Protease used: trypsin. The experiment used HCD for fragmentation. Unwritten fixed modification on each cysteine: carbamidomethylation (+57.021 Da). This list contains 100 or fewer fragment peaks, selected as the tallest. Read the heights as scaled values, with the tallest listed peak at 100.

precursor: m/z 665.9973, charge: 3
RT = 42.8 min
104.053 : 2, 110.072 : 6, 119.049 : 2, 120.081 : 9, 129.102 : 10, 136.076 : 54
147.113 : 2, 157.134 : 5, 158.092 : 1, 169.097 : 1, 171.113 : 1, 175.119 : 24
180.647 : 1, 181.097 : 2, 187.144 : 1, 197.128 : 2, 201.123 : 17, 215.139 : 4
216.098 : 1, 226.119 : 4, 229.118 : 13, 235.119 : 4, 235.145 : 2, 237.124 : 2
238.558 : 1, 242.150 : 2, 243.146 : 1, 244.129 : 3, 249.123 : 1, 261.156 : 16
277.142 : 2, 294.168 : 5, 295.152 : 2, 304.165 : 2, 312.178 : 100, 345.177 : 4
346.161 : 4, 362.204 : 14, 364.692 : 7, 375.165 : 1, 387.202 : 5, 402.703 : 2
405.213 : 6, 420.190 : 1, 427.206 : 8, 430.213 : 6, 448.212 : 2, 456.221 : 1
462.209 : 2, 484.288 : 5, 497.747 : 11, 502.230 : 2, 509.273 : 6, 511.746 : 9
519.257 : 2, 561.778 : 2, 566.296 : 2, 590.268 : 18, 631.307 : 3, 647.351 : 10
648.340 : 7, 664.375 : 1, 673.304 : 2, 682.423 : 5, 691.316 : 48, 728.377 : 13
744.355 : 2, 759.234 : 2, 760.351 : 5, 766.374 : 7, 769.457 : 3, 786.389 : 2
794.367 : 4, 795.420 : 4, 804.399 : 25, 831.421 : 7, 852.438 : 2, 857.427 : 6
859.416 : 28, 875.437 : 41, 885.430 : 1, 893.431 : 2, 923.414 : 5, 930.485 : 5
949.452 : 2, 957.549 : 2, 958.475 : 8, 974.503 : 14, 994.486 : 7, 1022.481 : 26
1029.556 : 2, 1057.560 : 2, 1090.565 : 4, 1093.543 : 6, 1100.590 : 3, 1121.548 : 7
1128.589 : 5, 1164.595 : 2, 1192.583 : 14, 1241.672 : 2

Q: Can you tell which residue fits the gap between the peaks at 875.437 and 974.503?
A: The spacing comes out at 99.066. That corresponds to valine (V), residue mass 99.068.

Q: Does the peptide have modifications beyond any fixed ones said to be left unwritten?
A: Affirmative: oxidation on M6.

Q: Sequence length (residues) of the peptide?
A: 16 residues in total.

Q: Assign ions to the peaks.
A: 312.178 y2, 136.076 Y immonium, 691.316 y5, 875.437 y7, 859.416 b7, 1022.481 b8, 804.399 y6, 175.119 y1, 590.268 y4, 201.123 a2, 1192.583 b10, 974.503 y8, 728.377 b6, 229.118 b2, 511.746 b8++, 427.206 y3, 958.475 b8-CH4SO, 364.692 b6++, 1121.548 b9, 994.486 a8, 831.421 a7, 857.427 y7-H2O, 430.213 b7++, 110.072 H immonium, 1128.589 b10-CH4SO, 484.288 b4, 294.168 y2-H2O, 346.161 y5++, 215.139 internal LT, 795.420 b7-CH4SO, 104.053 M immonium, 786.389 y6-H2O, 295.152 y2-NH3, 402.703 y6++, 1164.595 a10, 197.128 internal LT-H2O, 673.304 y5-H2O, 1241.672 b11-CH4SO, 664.375 b6-CH4SO, 187.144 internal LT-CO, 171.113 internal VA, 158.092 y1-NH3

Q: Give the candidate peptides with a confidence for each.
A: VEVRPM(ox)MYVALTYDHR
Confidence: 98%

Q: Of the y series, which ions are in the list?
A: y1, y2, y3, y4, y5, y6, y7 and y8.

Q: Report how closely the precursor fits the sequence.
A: The calculated m/z is 665.9975, so the error is -0.3 ppm.